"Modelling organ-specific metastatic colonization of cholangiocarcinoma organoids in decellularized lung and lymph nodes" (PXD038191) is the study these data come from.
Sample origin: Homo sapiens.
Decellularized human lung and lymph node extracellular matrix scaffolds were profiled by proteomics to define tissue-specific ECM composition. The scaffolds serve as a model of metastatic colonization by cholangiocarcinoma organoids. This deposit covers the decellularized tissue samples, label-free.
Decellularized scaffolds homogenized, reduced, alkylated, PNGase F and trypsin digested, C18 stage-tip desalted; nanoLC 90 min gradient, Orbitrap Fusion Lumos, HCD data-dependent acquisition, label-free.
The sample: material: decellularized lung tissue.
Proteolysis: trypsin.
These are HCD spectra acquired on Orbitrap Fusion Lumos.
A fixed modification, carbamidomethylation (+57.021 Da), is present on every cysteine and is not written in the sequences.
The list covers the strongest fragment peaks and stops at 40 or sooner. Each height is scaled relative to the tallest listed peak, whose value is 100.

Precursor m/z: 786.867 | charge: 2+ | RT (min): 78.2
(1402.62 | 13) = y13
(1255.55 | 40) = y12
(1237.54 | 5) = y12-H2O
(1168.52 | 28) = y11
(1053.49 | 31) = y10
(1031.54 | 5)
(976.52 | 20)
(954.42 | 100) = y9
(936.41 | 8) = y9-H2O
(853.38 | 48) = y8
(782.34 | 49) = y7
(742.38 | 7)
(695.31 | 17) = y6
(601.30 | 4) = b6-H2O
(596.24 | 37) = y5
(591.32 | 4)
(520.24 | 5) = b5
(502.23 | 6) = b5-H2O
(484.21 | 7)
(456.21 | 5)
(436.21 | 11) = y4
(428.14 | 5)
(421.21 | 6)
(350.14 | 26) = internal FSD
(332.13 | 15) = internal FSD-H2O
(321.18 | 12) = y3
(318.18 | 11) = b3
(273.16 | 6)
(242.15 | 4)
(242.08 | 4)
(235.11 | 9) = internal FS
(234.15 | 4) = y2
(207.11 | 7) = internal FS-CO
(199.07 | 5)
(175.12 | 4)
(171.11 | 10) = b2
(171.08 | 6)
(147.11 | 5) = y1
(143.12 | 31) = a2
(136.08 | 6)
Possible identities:
* GIFSDVTASVCN[Deamidated]SSK	99%
Molecular formula: C65H105N17O26S
Theoretical neutral mass: 1571.7137 Da
Bond coverage: 13 of 14
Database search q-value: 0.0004
Protein: Collagen alpha-6(VI) chain (COL6A6, A6NMZ7)
Protein positions: 977-991
Protein's organism: Homo sapiens
Measured neutral mass: 1571.719 Da